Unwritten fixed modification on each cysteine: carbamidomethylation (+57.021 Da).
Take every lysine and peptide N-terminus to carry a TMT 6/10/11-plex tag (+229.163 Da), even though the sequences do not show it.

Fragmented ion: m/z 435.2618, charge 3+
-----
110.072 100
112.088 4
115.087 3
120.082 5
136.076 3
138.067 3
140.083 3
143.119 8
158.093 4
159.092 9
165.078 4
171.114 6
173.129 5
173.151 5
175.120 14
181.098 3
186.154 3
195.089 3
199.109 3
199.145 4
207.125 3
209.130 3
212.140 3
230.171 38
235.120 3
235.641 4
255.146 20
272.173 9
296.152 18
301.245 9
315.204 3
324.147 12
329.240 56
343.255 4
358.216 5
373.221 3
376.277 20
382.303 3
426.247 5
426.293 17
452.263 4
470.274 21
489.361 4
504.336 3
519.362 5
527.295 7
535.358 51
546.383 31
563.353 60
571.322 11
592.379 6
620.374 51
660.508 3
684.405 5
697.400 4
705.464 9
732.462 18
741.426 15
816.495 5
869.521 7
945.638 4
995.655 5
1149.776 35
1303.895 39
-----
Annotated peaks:
mz,ion
175.12,y1 +R
272.17,y2 +P
373.22,y3 +T
470.27,y4 +P
235.64,y4(2+)
571.32,y5 +T
684.41,y6 +L
741.43,y7 +G
329.24,b1 +V
426.29,b2 +P
563.35,b3 +H
620.37,b4 +G
158.09,y1-NH3
255.15,y2-NH3
452.26,y4-H2O
816.50,b6-H2O
301.25,a1
535.36,a3
592.38,a4
143.12,int. GL-CO
171.11,int. GL
181.10,int. TP-H2O
195.09,int. HG
199.11,int. TP
207.13,int. PH-CO
235.12,int. PH
110.07,immonium H
112.09,immonium R-NH3
230.17,cleaved tag
Best match: VPHGLTPTPR - firm
Modified residues: only the fixed ones | Chemical formula: C56[13C]4H99N16[15N]O15 | Theoretical neutral mass: 1302.7611 Da | Error: +1.9 ppm | Bond coverage: 9 of 9 | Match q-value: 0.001 | Protein: LysR family transcriptional regulator (phcA, Q0K702) | Organism: Cupriavidus necator | Measured neutral mass: 1302.764 Da | Order not fixed by the main ion series: none

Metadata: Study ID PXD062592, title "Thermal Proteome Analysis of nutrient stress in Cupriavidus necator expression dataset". The specimen is from Cupriavidus necator H16. Enzymatic digestion was performed using trypsin. Instrument = Q Exactive. Where isotope peaks gave a fragment's charge, it was converted to its singly charged m/z.